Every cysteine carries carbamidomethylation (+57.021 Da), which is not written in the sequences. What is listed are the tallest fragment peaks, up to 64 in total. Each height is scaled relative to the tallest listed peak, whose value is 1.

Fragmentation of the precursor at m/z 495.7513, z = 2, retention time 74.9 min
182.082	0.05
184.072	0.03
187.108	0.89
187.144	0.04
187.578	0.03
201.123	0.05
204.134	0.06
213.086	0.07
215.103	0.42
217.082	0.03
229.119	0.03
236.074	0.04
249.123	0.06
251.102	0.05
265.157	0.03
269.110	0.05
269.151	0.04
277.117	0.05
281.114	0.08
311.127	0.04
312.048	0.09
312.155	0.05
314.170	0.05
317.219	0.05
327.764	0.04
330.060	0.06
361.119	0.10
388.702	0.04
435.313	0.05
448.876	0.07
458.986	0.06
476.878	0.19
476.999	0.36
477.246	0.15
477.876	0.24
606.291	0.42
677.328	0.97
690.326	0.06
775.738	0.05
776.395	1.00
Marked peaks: 187.11 [a2]; 204.13 [y2]; 215.10 [b2]; 314.17 [b3]; 317.22 [y3]; 361.12 [internal AEC]; 388.70 [y7++]; 477.25 [y4]; 606.29 [y5]; 677.33 [y6]; 776.40 [y7]
Call: N(deam)VVAECLGK
Conf.: secure
Other possibilities: none
Chemical formula: C41H71N11O15S
Calculated monoisotopic mass: 989.4852 Da
Intensity explained: 66%
Bond coverage: 6 of 8
Observed mass: 989.488 Da

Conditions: Origin (species): Homo sapiens. Sample conditions: run type: fraction series; material: cell lysate tryptic digest; method: 2D SCX-RP UHPLC-MS/MS, long gradients; fraction: SCX 5 mM salt step. Protease for the digest: trypsin. Precursors were fragmented using HCD.